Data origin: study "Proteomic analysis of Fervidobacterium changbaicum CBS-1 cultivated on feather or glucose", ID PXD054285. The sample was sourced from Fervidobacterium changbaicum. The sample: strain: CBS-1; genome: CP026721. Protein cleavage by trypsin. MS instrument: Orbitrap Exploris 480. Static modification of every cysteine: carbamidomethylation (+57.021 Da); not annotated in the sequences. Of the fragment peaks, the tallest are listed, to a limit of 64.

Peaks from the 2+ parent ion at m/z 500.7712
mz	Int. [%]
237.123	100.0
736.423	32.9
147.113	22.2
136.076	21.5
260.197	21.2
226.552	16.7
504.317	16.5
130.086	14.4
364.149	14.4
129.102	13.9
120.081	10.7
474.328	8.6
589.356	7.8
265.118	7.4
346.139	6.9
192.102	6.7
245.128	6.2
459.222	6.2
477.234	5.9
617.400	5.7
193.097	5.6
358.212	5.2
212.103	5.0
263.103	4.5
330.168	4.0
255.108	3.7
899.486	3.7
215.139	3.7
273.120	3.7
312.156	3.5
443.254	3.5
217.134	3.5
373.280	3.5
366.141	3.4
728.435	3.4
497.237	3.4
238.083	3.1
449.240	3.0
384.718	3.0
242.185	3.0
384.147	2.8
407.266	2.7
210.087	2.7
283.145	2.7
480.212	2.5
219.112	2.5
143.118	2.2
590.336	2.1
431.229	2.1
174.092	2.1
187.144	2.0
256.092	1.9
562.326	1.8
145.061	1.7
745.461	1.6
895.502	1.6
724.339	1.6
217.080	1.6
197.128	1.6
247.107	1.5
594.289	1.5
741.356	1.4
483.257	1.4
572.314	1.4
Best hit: TYFDTLLK [near certain]
Modifications: none | Intensity explained: 68% | Bonds covered: 7 of 7 | Source protein: Na+/H+ antiporter subunit D (CBS1_07705, A0ABX5QSZ0) | Position in protein: 449-456 | Organism: Fervidobacterium changbaicum | Measured neutral mass: 999.528 Da
Labelled peaks: 120.081 -> F immonium, 129.102 -> y1-H2O+, 130.086 -> y1-NH3+, 136.076 -> Y immonium, 147.113 -> y1+, 187.144 -> TL-CO internal, 197.128 -> TL-H2O internal, 215.139 -> TL internal, 217.080 -> DT internal, 237.123 -> a2+, 242.185 -> y2-H2O+, 247.107 -> b2-H2O+, 260.197 -> y2+, 263.103 -> FD internal, 265.118 -> b2+, 312.156 -> DTL-H2O internal, 330.168 -> DTL internal, 346.139 -> FDT-H2O internal, 364.149 -> FDT internal, 373.280 -> y3+, 474.328 -> y4+, 477.234 -> FDTL internal, 589.356 -> y5+, 736.423 -> y6+, 899.486 -> y7+